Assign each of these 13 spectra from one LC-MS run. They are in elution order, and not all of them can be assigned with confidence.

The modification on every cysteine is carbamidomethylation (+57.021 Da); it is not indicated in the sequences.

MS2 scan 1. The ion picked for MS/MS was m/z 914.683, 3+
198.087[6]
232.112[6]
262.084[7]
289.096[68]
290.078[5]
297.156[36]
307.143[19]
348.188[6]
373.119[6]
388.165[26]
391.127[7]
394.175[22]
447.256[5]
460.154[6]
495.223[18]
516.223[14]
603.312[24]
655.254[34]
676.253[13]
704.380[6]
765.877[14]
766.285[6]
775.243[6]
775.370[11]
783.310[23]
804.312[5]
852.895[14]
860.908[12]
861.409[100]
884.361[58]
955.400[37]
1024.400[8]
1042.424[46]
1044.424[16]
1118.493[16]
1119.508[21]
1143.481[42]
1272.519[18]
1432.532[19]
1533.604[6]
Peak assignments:
307.143	y2 +CK
394.175	y3 +S
495.223	y4 +T
655.254	y5 +C
783.310	y6 +Q
884.361	y7 +T
955.400	y8 +A
1042.424	y9 +S
1143.481	y10 +T
1272.519	y11 +E
1533.604	y13 +TC
289.096	b3 +GAC
388.165	b4 +V
516.223	b5 +Q
676.253	b6 +C
804.312	b7 +Q
766.285	y6-NH3
262.084	internal TC
290.078	internal CE
373.119	internal TCE-H2O
391.127	internal TCE
Likeliest peptide: GACVQCQGNCATCETSATQCTSCK via the M+3 peak (low); else GACVQCQGN[Deamidated]CATCETSATQCTSCK via the M+2 peak (low)
A deamidated peptide is hard to tell from a heavier isotope of the unmodified one.
Neutral mass: 2741.027 Da (M+3 peak)

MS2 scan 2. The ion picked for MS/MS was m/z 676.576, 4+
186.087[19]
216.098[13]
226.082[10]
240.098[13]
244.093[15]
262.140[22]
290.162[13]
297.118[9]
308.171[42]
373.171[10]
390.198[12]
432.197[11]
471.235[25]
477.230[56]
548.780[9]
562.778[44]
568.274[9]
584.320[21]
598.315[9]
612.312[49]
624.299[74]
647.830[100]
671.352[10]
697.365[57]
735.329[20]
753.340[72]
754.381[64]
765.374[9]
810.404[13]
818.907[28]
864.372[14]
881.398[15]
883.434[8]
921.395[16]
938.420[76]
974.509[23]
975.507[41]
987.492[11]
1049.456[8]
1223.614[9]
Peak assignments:
262.140	y2 +DK
390.198	y3 +Q
477.230	y4 +S
624.299	y5 +F
753.340	y6 +E
881.398	y7 +Q
938.420	y8 +G
308.171	b3 +GLH
471.235	b4 +Y
584.320	b5 +L
671.352	b6 +S
987.492	b9 +TTN
562.778	b10++ +H
1223.614	b11 +V
612.312	b11++
647.830	b12++ +A
697.365	b13++ +V
754.381	b14++ +N
818.907	b15++ +E
373.171	y3-NH3
735.329	y6-H2O
864.372	y7-NH3
432.197	y7-H2O++
921.395	y8-NH3
1049.456	y9-NH3
290.162	b3-H2O
186.087	internal QG
216.098	internal TN
226.082	internal NE-H2O
244.093	internal NE
Likeliest peptide: GLHYLSTTNHVAVNEQGQEFSQDK via the M+1 peak (very high)
Theoretical neutral mass: 2701.2732 Da
Neutral mass: 2702.275 Da (M+1 peak)

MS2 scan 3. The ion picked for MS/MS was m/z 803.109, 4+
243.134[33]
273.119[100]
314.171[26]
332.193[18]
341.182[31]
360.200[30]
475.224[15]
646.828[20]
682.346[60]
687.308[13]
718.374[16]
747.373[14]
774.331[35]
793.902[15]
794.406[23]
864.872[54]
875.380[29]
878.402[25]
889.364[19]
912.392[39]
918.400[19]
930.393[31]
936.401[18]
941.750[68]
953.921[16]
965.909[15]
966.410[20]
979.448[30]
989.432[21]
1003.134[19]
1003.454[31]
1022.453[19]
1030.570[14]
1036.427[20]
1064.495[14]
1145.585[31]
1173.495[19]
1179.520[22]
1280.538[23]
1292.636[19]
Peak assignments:
360.200	y3 +QGR
475.224	y4 +D
687.308	y6 +PD
774.331	y7 +S
889.364	y8 +D
1036.427	y9 +F
1173.495	y10 +H
864.872	y15++
930.393	y16++ +M
965.909	y17++ +A
1022.453	y18++ +L
875.380	y23+++
941.750	y25+++ +AQ
979.448	y26+++ +L
273.119	b3 +SNA
966.410	y17++ 13C
Likeliest peptide: SNALAQGEEHQLAMPGHTYHFDSPDDQGR via the M+1 peak (very high)
Theoretical neutral mass: 3207.4064 Da
Neutral mass: 3208.407 Da (M+1 peak)

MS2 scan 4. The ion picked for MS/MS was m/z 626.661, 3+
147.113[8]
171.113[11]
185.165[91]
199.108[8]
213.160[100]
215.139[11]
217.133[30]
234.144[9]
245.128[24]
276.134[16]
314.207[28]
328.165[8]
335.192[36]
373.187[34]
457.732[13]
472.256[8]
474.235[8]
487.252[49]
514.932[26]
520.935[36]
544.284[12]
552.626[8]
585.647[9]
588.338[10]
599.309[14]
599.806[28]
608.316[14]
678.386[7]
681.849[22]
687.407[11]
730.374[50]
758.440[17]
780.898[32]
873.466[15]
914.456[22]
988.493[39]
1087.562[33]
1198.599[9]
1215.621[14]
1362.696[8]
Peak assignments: nothing assigned
Likeliest peptide: none found
Neutral mass: 1876.961 Da

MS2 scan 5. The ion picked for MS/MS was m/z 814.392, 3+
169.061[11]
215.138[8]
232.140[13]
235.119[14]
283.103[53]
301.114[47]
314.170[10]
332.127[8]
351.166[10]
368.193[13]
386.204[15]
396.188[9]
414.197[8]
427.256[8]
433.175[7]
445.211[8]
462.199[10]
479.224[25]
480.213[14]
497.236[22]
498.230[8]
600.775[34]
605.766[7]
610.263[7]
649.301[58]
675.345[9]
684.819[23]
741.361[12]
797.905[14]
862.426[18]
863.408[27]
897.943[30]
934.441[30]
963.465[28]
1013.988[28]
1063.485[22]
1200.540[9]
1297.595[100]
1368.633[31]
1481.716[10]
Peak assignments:
232.140	y2 +GR
675.345	y6
863.408	y8 +GM
934.441	y9 +A
1063.485	y10 +E
1200.540	y11 +H
600.775	y11++
1297.595	y12 +P
649.301	y12++
1368.633	y13 +A
684.819	y13++
1481.716	y14 +L
741.361	y14++
797.905	y15++ +L
862.426	y16++ +E
897.943	y17++ +A
963.465	y18++ +M
1013.988	y19++ +T
301.114	b3 +EGN
414.197	b4 +L
169.061	b2-H2O
283.103	b3-H2O
396.188	b4-H2O
497.236	b5-H2O
386.204	a4
215.138	internal LT
235.119	internal PH
314.170	internal AEL
332.127	internal MAE
427.256	internal AELL
433.175	internal TMAE
445.211	internal MAEL
Likeliest peptide: EGNLTMAELLAPHEAGMTNVEGR via the M+1 peak (very high)
Theoretical neutral mass: 2439.1522 Da
Neutral mass: 2440.154 Da (M+1 peak)

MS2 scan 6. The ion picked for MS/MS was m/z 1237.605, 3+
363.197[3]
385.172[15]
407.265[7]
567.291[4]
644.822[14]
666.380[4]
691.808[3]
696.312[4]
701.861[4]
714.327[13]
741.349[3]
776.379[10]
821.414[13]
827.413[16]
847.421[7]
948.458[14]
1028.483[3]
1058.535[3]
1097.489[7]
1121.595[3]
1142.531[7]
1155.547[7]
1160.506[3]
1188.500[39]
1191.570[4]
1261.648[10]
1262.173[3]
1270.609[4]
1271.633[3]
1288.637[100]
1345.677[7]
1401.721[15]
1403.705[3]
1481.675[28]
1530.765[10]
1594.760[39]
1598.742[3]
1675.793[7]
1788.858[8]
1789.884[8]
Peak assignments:
776.379	y7
847.421	y8 +A
948.458	y9 +T
1288.637	y13
644.822	y13++
1401.721	y14 +L
1530.765	y15 +E
1188.500	b10
691.808	b12++ +PP
1481.675	b13 +V
1594.760	b14 +L
1160.506	a10
385.172	internal PTAD
407.265	internal PPVL
Likeliest peptide: LADEIEHYGCPPVLPTADSLELPGSVTASENAIDK via the M+2 peak (high)
Theoretical neutral mass: 3707.7876 Da
Neutral mass: 3709.793 Da (M+2 peak)

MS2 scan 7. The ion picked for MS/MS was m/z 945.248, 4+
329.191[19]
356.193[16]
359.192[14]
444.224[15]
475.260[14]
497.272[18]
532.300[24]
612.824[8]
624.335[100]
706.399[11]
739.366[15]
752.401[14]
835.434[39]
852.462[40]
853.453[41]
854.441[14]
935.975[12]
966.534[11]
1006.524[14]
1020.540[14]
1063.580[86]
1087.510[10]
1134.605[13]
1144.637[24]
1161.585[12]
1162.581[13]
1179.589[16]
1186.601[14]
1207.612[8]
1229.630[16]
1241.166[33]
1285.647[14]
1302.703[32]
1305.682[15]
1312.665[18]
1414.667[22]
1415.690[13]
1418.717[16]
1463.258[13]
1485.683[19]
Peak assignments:
359.192	y3 +PDK
624.335	y6 +PPA
752.401	y7 +Q
853.453	y8 +T
966.534	y9 +I
1063.580	y10 +P
532.300	y10++
1134.605	y11 +A
1302.703	y13 +PA
1241.166	y25++
356.193	b3 +QVQ
739.366	b7
852.462	b8 +L
1020.540	b10 +PA
475.260	y9-NH3++
835.434	b8-NH3
1207.612	b12-NH3
1312.665	b27-H2O++
444.224	internal PAFGA
497.272	internal PATNL
Likeliest peptide: QVQPATNLPAFGAPVTDLLSHGSATPAAPITQPPAPDK via the M+2 peak (high)
Theoretical neutral mass: 3774.9581 Da
Neutral mass: 3776.963 Da (M+2 peak)

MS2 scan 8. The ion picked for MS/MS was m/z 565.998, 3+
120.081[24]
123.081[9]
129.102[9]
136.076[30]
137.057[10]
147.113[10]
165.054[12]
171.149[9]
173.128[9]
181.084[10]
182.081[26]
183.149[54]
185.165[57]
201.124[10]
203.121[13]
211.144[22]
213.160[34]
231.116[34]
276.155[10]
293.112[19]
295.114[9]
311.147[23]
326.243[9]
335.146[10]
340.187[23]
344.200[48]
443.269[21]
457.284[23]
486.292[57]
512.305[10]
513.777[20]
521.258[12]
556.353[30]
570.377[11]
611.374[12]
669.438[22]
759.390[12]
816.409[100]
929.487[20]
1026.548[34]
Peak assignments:
147.113	y1 +K
276.155	y2 +E
486.292	y4 +PI
759.390	y7 +GSE
816.409	y8 +G
929.487	y9 +I
1026.548	y10 +P
513.777	y10++
213.160	b2 +LV
344.200	b3 +M
443.269	b4 +V
556.353	b5 +L
669.438	b6 +L
129.102	y1-H2O
185.165	a2
183.149	internal LP-CO
203.121	internal VM-CO
211.144	internal LP
231.116	internal VM
326.243	internal VLL
340.187	internal EPI
457.284	internal MVLL
Likeliest peptide: LVMVLLPIGGSEPIEK via the M+1 peak (very high)
Theoretical neutral mass: 1693.9688 Da
Neutral mass: 1694.972 Da (M+1 peak)

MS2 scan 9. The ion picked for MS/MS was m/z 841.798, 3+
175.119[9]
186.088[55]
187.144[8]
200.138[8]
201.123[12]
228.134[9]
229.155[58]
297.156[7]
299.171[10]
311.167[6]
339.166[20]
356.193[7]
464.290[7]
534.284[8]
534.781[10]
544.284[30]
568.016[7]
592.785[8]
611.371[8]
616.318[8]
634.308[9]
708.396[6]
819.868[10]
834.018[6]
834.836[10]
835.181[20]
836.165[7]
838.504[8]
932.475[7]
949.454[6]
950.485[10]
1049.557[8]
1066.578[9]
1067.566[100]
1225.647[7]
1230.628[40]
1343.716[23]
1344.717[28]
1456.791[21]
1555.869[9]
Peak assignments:
544.284	y4
1067.566	y9
534.284	y9++
1230.628	y10 +Y
1343.716	y11 +L
1456.791	y12 +I
1555.869	y13 +V
186.088	b2 +AN
299.171	b3 +L
356.193	b4 +G
1066.578	b11
339.166	b4-NH3
950.485	b10-NH3
1049.557	b11-NH3
200.138	internal NL-CO
228.134	internal NL
297.156	internal PAQ
534.781	y9++ 13C
1344.717	y11 13C
Likeliest peptide: ANLGVNLGDIVILYPAQNLPYHK via the M+1 peak (high)
Theoretical neutral mass: 2521.3693 Da
Neutral mass: 2522.372 Da (M+1 peak)

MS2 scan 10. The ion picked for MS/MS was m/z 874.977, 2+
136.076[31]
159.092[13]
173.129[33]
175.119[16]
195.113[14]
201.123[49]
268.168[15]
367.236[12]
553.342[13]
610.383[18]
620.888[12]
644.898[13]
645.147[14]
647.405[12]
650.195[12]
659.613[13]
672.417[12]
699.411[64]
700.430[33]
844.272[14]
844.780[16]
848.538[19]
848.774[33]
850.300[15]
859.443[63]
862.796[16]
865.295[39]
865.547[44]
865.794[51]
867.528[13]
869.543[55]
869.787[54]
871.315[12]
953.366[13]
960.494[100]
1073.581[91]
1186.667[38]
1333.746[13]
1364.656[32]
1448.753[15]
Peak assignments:
175.119	y1 +R
699.411	y6
859.443	y7 +C
960.494	y8 +T
1073.581	y9 +L
1186.667	y10 +L
1333.746	y11 +F
1448.753	y12 +D
201.123	b2 +SL
173.129	a2
Likeliest peptide: SLVDFLLTCPSQVIR via the M+1 peak (very high)
Theoretical neutral mass: 1746.9338 Da
Neutral mass: 1747.939 Da (M+1 peak)

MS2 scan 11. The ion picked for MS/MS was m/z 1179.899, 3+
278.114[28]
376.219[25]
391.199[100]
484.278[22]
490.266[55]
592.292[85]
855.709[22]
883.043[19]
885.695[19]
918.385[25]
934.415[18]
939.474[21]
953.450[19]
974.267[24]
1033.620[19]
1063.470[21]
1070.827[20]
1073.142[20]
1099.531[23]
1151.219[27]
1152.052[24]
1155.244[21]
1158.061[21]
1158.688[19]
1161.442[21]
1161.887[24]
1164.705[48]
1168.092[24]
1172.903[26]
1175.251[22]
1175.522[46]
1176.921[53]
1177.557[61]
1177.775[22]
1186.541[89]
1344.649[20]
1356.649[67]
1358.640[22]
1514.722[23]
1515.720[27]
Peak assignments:
376.219	y3 +TQK
592.292	y5 +SE
939.474	y8 +YAI
1186.541	y10 +SC
1356.649	y12 +GL
1514.722	y14 +SA
278.114	b2 +NY
391.199	b3 +L
490.266	b4 +V
1515.720	y14 13C
Likeliest peptide: NYLVSPPNISDTLDDYLTSAGLSCYAISETQK via the M+2 peak (high)
Theoretical neutral mass: 3534.6712 Da
Neutral mass: 3536.675 Da (M+2 peak)

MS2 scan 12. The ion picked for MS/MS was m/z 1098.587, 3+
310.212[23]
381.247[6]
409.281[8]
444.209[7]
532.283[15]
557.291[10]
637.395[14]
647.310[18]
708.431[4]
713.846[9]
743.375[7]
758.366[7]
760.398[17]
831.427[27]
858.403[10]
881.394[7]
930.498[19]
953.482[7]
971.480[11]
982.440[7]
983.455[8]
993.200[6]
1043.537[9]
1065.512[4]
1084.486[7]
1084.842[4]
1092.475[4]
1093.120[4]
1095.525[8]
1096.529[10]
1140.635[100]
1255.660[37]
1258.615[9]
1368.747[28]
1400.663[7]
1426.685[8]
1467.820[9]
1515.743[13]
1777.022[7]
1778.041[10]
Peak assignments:
532.283	y4
647.310	y5 +D
760.398	y6 +L
831.427	y7 +A
930.498	y8 +V
1140.635	y10 +PI
1255.660	y11 +D
1368.747	y12 +L
1467.820	y13 +V
1777.022	y16 +PVL
444.209	b5
557.291	b6 +I
743.375	b7 +W
858.403	b8 +D
971.480	b9 +I
1515.743	b15
953.482	b9-H2O
1426.685	b14-H2O
310.212	internal PVL
381.247	internal APVL
409.281	internal PVLV
637.395	internal PVLVLD
1778.041	y16 13C
Likeliest peptide: AGSVEIWDIADTSVAPVLVLDPIVALDTQQR via the M+2 peak (very high)
Theoretical neutral mass: 3290.7398 Da
Neutral mass: 3292.739 Da (M+2 peak)

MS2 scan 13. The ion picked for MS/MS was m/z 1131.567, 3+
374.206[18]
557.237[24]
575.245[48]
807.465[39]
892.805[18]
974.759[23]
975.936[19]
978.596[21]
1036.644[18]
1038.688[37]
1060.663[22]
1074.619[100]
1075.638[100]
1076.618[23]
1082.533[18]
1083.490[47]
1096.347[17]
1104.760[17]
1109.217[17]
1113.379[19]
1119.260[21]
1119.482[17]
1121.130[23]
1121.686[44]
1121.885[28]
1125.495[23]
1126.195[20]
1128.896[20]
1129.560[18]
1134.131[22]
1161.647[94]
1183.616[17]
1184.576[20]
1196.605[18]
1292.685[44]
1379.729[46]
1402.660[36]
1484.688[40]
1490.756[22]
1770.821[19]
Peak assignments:
807.465	y7
1074.619	y10 +PAV
1161.647	y11 +S
1292.685	y12 +M
1379.729	y13 +S
575.245	b5
1770.821	b16
1490.756	y14-NH3
557.237	b5-H2O
Likeliest peptide: ADTWTPDQLSADDIQLLQSMSPAVSFLEALK via the M+2 peak (low)
Neutral mass: 3391.679 Da (M+2 peak)

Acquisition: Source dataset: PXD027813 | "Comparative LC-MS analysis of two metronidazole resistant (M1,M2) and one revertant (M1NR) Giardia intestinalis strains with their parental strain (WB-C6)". Species: Giardia lamblia ATCC 50803. Sample details: material: trophozoite cells; medium: TYI-S-33; strain: WB-C6; genotype: parental, metronidazole sensitive. Digested with trypsin. Spectra were acquired by HCD fragmentation; the instrument was Q Exactive Plus.